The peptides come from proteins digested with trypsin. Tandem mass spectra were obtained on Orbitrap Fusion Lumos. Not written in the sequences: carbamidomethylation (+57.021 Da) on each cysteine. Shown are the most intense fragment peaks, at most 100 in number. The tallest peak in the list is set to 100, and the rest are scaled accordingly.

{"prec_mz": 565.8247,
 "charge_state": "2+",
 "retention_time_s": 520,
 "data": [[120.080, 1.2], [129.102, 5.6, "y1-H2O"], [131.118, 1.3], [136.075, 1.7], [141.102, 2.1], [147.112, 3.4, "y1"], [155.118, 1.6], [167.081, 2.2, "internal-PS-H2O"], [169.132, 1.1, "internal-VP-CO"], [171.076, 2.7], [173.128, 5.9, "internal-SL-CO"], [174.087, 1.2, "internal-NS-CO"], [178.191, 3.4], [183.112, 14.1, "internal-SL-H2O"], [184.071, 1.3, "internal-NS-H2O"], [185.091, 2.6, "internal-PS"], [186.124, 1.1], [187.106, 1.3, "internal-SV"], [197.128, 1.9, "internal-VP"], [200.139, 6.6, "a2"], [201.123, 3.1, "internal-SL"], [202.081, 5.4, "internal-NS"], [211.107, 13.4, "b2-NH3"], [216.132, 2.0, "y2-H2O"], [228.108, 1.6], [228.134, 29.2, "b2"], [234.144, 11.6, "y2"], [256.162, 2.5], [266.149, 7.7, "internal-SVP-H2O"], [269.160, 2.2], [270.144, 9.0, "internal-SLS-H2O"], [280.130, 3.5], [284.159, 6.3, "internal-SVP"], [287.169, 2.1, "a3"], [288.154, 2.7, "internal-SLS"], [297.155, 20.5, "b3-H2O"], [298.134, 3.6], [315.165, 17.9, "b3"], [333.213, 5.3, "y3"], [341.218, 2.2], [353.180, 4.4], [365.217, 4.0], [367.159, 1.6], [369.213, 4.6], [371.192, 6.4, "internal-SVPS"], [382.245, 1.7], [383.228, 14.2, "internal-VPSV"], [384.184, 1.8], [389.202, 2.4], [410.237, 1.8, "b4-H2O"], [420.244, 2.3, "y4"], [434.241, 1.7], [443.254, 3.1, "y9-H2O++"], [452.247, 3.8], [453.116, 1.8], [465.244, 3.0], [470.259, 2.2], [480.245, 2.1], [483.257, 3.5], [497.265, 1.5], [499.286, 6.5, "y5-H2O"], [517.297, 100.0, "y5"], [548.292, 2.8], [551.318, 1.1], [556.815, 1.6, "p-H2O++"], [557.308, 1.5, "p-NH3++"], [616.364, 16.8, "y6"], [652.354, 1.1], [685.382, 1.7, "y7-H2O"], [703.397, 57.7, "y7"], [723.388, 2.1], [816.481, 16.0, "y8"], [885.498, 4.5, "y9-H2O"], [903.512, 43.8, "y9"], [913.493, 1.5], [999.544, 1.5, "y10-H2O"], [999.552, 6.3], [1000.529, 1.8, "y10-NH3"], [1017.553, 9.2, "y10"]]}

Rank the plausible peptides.
LNSLSVPSVSK - 0.99

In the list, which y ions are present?
y1, y2, y3, y4, y5, y6, y7, y8, y9 and y10.